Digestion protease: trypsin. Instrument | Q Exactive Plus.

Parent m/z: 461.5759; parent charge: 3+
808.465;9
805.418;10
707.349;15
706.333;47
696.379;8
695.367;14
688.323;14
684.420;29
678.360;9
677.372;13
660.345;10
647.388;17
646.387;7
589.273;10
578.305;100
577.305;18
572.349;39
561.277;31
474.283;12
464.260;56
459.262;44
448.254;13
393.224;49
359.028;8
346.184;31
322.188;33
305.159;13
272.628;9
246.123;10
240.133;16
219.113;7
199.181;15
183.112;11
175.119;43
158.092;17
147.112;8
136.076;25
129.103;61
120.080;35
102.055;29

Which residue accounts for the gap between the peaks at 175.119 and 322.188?
That is a gap of 147.069, so it matches phenylalanine (F) (residue mass 147.068).

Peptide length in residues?
Number of residues: 12.

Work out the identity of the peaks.
| m/z | ion |
|---|---|
| 175.119 | y1 |
| 322.188 | y2 |
| 393.224 | y3 |
| 464.260 | y4 |
| 578.305 | y5 |
| 677.372 | y6 |
| 448.254 | b4 |
| 577.305 | b5 |
| 706.333 | b6 |
| 805.418 | b7 |
| 158.092 | y1-NH3 |
| 305.159 | y2-NH3 |
| 561.277 | y5-NH3 |
| 660.345 | y6-NH3 |
| 688.323 | b6-H2O |
| 219.113 | internal FA |
| 102.055 | imm. E |
| 120.080 | imm. F |

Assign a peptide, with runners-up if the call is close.
KTFAEEVNAAFR
Confidence: 0.99

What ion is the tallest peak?
The ion y5 accounts for m/z 578.305: the last 5 residues (NAAFR), charge 1+.